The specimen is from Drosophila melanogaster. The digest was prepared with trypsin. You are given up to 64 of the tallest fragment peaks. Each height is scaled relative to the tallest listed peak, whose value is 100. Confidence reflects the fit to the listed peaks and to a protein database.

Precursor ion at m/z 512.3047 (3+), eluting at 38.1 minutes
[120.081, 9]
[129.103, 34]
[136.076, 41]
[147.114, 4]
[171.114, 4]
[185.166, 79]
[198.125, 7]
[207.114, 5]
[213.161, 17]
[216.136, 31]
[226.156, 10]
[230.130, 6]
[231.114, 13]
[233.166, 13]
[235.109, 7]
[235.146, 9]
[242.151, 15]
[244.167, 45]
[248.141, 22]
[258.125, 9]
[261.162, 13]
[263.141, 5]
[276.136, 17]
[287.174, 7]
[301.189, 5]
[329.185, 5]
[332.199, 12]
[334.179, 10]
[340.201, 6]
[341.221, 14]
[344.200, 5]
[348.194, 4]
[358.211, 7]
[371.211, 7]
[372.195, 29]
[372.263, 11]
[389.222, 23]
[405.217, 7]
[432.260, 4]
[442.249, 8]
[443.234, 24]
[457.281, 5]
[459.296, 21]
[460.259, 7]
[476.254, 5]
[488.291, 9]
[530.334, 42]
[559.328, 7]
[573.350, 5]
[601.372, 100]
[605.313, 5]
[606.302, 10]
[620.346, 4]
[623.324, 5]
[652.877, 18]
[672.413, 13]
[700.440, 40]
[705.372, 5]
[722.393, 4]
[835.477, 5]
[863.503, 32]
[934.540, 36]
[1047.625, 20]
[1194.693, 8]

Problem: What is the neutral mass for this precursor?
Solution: The expression (m/z − 1.00728) × 3 evaluates to 1533.892 Da.

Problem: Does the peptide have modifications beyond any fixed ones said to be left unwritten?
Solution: None.

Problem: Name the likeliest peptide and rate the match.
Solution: VIQFLAYVAASKPK
Reliability: 99%
Also possible: n/a

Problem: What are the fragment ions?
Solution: immonium F = 120.081 | y(1)-H2O = 129.103 | immonium Y = 136.076 | y(1) = 147.114 | int(VA) = 171.114 | a(2) = 185.166 | int(SK-H2O) = 198.125 | int(AY-CO) = 207.114 | b(2) = 213.161 | int(SK) = 216.136 | y(2)-H2O = 226.156 | int(FL-CO) = 233.166 | int(AY) = 235.109 | int(YV-CO) = 235.146 | int(IQ) = 242.151 | y(2) = 244.167 | int(QF-CO) = 248.141 | int(FL) = 261.162 | int(YV) = 263.141 | int(QF) = 276.136 | int(ASK) = 287.174 | y(6) 2+ = 301.189 | int(VAAS) = 329.185 | int(FLA) = 332.199 | int(AYV) = 334.179 | b(3) = 341.221 | int(LAY) = 348.194 | int(AASK) = 358.211 | y(3) = 372.263 | int(IQF) = 389.222 | int(AYVA) = 405.217 | y(8) 2+ = 432.260 | y(4) = 459.296 | int(QFLA) = 460.259 | b(4) = 488.291 | y(5) = 530.334 | b(5) = 601.372 | y(12)-H2O 2+ = 652.877 | b(6) = 672.413 | y(7) = 700.440 | b(7) = 835.477 | y(8) = 863.503 | b(8) = 934.540 | y(10) = 1047.625 | y(11) = 1194.693

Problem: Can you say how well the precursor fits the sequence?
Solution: The theoretical m/z is 512.3046, which gives an error of +0.2 ppm.

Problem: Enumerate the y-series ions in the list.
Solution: y1, y2, y3, y4, y5, y6, y7, y8, y10 and y11.